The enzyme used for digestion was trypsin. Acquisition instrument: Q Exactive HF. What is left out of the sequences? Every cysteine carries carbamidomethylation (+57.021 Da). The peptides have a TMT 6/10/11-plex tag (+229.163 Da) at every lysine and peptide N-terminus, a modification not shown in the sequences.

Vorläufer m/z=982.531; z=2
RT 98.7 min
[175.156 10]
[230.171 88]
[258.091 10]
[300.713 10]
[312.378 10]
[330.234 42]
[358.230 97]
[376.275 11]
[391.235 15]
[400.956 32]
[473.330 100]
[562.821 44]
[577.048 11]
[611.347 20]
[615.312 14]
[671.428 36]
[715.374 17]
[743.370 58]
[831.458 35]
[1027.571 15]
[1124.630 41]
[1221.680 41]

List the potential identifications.
QPCQPPPVCPTPK
Estimated confidence: near certain, 99%
Also possible: n/a

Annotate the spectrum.
y2 at 473.330 | b1 at 358.230 | cleaved tag at 230.171 | b4 at 743.370 | y8++ at 562.821 | a1 at 330.234 | y8 at 1124.630 | y9 at 1221.680 | y4 at 671.428 | y5 at 831.458 | y9++ at 611.347 | a4 at 715.374 | y7 at 1027.571 | internal-PPPV at 391.235 | b3 at 615.312 | y1 at 376.275 | internal-PC at 258.091

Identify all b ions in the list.
b1, b3 and b4.

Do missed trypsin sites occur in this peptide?
There are none.

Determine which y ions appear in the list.
y1, y2, y4, y5, y7, y8 and y9.

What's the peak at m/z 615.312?
The ion b3 accounts for m/z 615.312: the first 3 residues (QPC), charge 1+.